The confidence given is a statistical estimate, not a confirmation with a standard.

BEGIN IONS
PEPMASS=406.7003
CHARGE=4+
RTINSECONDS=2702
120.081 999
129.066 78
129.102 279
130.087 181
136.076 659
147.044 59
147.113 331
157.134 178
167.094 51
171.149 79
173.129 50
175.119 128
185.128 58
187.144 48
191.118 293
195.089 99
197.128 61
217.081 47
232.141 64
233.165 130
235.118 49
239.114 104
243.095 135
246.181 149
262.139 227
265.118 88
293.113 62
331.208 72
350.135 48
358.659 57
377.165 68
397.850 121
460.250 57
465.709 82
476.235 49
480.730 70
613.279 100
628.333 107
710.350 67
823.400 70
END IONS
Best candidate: AFLTHGAESPHVDDK [highly likely]
Modified residues: none
Molecular formula: C71H106N20O24
Monoisotopic mass: 1622.7689 Da
Error: +2.0 ppm
Intensity explained: 54%
Bonds covered: 6 of 14
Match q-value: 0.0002
From protein: L-serine deaminase (srdh-1, Q21080)
Residues: 59-73
Protein's organism: Caenorhabditis elegans
Residues whose order the peaks leave open: A1-T4, H5-S9, P10-H11
Labelled peaks: 147.113 y1; 262.139 y2; 377.165 y3; 476.235 y4; 710.350 y6; 397.850 y11 3+; 129.102 y1-H2O; 130.087 y1-NH3; 191.118 a2; 129.066 int GA; 167.094 int HG-CO; 195.089 int HG; 217.081 int ES; 235.118 int PH; 239.114 int TH; 120.081 Imm-F

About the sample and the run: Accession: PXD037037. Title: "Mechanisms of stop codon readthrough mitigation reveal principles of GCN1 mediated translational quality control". Species in the dataset: Caenorhabditis elegans and Homo sapiens. Digestion enzyme: trypsin. Spectra were acquired by HCD fragmentation; the instrument was Q Exactive HF.